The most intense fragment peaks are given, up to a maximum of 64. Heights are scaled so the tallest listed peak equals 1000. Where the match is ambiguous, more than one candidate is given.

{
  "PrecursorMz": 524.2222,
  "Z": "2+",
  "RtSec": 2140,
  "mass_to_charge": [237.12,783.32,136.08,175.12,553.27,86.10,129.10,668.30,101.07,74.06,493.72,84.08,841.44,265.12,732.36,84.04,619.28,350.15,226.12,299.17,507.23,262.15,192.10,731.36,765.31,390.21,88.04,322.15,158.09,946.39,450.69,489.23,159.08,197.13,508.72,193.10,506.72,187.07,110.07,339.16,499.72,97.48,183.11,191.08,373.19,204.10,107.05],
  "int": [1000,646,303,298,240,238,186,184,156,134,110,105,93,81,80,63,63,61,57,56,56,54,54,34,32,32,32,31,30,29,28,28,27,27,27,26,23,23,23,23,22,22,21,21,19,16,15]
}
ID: TYDDYQSR (confident)
Formula: C44H62N12O18 | Calculated monoisotopic mass: 1046.4305 Da | Mass error: -0.6 ppm | Explained intensity: 68% | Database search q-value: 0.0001 | From protein: ATP-dependent permease PDR12 (PDR12, Q02785) | Protein positions: 450-457 | Species: Saccharomyces cerevisiae | Precursor neutral mass: 1046.430 Da
Annotated peaks:
175.12 → y_1
262.15 → y_2
390.21 → y_3
553.27 → y_4
668.30 → y_5
783.32 → y_6
946.39 → y_7
265.12 → b_2
158.09 → y_1-NH3
373.19 → y_3-NH3
765.31 → y_6-H2O
74.06 → a_1
237.12 → a_2
84.04 → Q-NH3 immonium
88.04 → D immonium
101.07 → Q immonium
136.08 → Y immonium

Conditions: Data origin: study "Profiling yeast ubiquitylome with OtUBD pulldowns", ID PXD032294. Sample species: Saccharomyces cerevisiae. The digesting enzyme was trypsin. These spectra were measured on Q Exactive.